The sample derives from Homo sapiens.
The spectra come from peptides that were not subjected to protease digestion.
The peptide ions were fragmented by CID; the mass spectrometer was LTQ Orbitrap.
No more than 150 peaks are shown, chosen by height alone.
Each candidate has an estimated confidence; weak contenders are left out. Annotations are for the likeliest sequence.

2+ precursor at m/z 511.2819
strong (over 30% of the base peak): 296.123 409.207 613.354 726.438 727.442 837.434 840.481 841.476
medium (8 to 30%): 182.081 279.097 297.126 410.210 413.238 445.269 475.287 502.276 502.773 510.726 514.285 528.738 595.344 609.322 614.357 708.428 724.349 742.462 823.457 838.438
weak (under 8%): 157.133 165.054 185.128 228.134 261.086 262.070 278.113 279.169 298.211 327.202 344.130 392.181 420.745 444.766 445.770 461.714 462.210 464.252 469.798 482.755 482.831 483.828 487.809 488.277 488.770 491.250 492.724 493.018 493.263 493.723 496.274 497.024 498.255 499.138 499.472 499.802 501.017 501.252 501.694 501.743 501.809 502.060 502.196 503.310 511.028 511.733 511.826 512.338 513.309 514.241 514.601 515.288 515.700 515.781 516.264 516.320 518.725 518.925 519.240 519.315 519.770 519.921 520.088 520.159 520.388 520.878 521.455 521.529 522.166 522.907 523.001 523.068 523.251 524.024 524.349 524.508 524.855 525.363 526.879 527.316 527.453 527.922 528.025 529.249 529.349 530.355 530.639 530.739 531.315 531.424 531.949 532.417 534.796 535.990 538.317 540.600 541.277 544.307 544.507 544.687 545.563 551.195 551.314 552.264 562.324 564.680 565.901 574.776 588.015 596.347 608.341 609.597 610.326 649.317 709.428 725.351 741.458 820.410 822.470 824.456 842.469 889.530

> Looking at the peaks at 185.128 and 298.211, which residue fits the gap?
They sit 113.083 apart, and that matches leucine or isoleucine (L/I) (residue mass 113.084).

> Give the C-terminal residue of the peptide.
Tyrosine, symbol Y.

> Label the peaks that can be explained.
{"182.081": "y1+", "296.123": "y2+", "409.207": "y3+", "609.322": "y5+", "724.349": "y6+", "837.434": "y7+", "185.128": "b2+", "298.211": "b3+", "413.238": "b4+", "514.285": "b5+", "613.354": "b6+", "726.438": "b7+", "840.481": "b8+", "278.113": "y2-H2O+", "279.097": "y2-NH3+", "392.181": "y3-NH3+", "491.250": "y4-NH3+", "820.410": "y7-NH3+", "496.274": "b5-H2O+", "595.344": "b6-H2O+", "708.428": "b7-H2O+", "822.470": "b8-H2O+", "823.457": "b8-NH3+", "157.133": "a2+", "502.276": "p-H2O++", "228.134": "internal IN", "327.202": "internal VIN", "297.126": "y2+ isotope", "410.210": "y3+ isotope", "502.773": "p-H2O++ isotope", "515.288": "b5+ isotope", "596.347": "b6-H2O+ isotope", "610.326": "y5+ isotope", "614.357": "b6+ isotope", "709.428": "b7-H2O+ isotope", "725.351": "y6+ isotope", "727.442": "b7+ isotope", "824.456": "b8-NH3+ isotope", "838.438": "y7+ isotope"}

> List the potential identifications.
- AIIDTVINY (confidence 99%)

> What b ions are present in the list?
b2, b3, b4, b5, b6, b7 and b8.

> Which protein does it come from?
SWI/SNF-related matrix-associated actin-dependent regulator of chromatin subfamily A member 2 (SMARCA2, P51531), residues 1389 to 1397.

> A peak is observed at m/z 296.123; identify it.
For m/z 296.123, the assignment is y2+: the last 2 residues (NY), charge 1+.